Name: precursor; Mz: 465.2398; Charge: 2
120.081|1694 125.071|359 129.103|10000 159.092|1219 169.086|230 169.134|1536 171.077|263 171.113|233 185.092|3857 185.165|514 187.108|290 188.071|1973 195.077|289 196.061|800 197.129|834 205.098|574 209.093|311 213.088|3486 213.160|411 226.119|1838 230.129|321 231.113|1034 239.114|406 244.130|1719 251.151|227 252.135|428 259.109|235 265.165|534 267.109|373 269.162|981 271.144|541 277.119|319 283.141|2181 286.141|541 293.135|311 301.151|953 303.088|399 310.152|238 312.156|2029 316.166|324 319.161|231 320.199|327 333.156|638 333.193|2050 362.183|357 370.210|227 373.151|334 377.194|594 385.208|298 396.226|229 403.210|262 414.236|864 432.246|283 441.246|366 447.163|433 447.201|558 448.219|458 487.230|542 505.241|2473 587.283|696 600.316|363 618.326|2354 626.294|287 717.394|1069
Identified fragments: y1+ +W (205.098), y2+ +K (333.193), y3+ +D (448.219), y4+ +G (505.241), y5+ +L (618.326), y6+ +V (717.394), b2+ +DP (213.088), b3+ +V (312.156), y2-NH3+ (316.166), y4-H2O+ (487.230), y5-H2O+ (600.316), y5-NH3++ (301.151), b2-H2O+ (195.077), a2+ (185.092), int(LGD) (286.141), int(VLGD) (385.208), int(LGDK) (414.236), imm W (159.092)
Proposed peptides:
  DPVLGDKW (prob. 99%)
Monoisotopic mass: 928.4654 Da; Intensity explained: 39%; Bonds covered: 6 of 7; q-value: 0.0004; Protein: Pyridoxal kinase (PDXK, O00764); Residues the ladder does not order: D1-P2

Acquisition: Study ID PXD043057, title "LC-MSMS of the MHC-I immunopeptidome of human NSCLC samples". This one is from Homo sapiens. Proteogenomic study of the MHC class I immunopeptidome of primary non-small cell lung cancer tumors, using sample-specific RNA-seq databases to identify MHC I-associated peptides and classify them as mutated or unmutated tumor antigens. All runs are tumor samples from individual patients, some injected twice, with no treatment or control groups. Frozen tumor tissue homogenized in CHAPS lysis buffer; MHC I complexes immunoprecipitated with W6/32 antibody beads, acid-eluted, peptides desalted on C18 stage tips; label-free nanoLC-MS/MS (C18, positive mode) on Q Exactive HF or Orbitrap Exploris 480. Experimental condition: material: lung tumor tissue; clinical group: non-small cell lung carcinoma; extract: MHC class I immunoprecipitation (W6/32), eluted peptides. No enzymatic digestion preceded the measurement of these peptides.